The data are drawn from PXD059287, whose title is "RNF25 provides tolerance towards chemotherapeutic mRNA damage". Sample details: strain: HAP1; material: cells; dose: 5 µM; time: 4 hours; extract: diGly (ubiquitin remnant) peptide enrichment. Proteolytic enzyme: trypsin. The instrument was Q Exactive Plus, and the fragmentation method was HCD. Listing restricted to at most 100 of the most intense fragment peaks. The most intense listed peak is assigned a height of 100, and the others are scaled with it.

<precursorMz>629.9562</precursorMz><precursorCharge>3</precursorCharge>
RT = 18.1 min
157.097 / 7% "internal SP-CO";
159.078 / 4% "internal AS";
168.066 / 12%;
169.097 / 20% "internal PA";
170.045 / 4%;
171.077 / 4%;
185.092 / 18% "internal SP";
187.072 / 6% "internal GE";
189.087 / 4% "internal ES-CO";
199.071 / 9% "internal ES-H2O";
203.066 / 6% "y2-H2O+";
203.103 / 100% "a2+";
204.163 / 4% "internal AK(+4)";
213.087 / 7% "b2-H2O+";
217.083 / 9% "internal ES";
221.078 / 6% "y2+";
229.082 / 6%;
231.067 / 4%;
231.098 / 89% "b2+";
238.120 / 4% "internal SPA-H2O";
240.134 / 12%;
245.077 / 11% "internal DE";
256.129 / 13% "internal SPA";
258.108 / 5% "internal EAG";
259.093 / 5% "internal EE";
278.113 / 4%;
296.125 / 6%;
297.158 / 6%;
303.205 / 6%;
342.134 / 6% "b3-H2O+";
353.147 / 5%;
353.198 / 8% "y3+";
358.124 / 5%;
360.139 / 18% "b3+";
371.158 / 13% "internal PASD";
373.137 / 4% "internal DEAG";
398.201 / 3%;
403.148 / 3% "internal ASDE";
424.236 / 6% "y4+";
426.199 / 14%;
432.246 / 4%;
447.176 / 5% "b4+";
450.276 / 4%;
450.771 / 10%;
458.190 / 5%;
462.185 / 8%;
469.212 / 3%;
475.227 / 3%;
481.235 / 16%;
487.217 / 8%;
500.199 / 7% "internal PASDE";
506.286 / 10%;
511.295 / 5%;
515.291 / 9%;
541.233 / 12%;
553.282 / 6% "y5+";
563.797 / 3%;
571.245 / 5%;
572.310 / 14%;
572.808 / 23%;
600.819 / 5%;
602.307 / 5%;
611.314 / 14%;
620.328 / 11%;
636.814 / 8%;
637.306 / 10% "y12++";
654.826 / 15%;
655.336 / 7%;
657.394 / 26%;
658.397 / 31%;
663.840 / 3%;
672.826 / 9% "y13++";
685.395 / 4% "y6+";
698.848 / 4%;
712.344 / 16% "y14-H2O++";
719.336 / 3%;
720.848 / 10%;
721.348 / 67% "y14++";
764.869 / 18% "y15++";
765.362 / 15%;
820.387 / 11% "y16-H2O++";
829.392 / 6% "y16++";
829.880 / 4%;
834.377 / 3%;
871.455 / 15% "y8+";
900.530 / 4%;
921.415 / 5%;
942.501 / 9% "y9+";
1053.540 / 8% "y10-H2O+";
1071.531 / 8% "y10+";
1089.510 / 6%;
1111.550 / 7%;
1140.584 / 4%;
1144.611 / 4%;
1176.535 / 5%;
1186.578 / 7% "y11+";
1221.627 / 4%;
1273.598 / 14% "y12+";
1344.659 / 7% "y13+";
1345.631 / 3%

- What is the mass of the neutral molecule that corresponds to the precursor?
  Take the m/z, subtract 1.00728, multiply what remains by 3, and you get 1886.847 Da.

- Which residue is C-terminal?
  Aspartate, i.e. D.

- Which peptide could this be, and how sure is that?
  TEESPASDEAGEK(+4)EAK(+4)SD
Match probability: 0.99

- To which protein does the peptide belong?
  Non-histone chromosomal protein HMG-14 (HMGN1, P05114), residues 83 to 100.